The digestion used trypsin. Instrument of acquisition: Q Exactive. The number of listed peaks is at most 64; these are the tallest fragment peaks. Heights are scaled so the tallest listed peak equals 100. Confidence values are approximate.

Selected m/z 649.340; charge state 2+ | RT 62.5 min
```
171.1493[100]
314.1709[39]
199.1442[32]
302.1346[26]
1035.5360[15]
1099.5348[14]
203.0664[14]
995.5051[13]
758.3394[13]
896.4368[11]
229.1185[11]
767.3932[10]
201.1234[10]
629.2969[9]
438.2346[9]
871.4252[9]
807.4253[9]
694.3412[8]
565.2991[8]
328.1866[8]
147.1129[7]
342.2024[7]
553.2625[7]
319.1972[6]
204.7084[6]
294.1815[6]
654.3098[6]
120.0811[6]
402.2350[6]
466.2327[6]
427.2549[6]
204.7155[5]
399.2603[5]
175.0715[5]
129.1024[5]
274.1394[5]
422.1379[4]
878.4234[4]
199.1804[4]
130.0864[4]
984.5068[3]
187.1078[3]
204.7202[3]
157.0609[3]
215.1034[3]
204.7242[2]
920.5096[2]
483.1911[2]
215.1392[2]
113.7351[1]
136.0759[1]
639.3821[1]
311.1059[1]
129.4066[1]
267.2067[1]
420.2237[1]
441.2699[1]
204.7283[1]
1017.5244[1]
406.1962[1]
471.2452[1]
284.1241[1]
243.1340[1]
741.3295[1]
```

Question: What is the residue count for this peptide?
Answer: A total of 11 residues.

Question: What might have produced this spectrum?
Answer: VVDLIEYM(ox)ATK
Estimated probability: 99%

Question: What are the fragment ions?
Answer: [(171.1493, "a2"), (314.1709, "b3"), (199.1442, "b2"), (1035.5360, "y9-CH4SO"), (1099.5348, "y9"), (758.3394, "y6"), (229.1185, "int. DL"), (201.1234, "int. DL-CO"), (629.2969, "y5"), (871.4252, "y7"), (807.4253, "y7-CH4SO"), (694.3412, "y6-CH4SO"), (565.2991, "y5-CH4SO"), (328.1866, "int. VDL"), (147.1129, "y1"), (342.2024, "int. DLI"), (319.1972, "y3"), (402.2350, "y4-CH4SO"), (466.2327, "y4"), (427.2549, "b4"), (399.2603, "a4"), (129.1024, "y1-H2O"), (130.0864, "y1-NH3"), (984.5068, "y8"), (187.1078, "int. VD-CO"), (215.1034, "int. VD"), (920.5096, "y8-CH4SO"), (483.1911, "int. YM(ox)AT"), (215.1392, "int. IE-CO"), (136.0759, "imm Y"), (311.1059, "int. YM(ox)"), (441.2699, "int. VDLI"), (406.1962, "int. IEY"), (471.2452, "int. DLIE"), (243.1340, "int. IE")]

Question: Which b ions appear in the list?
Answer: b2, b3 and b4.

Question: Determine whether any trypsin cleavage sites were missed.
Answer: No missed cleavages.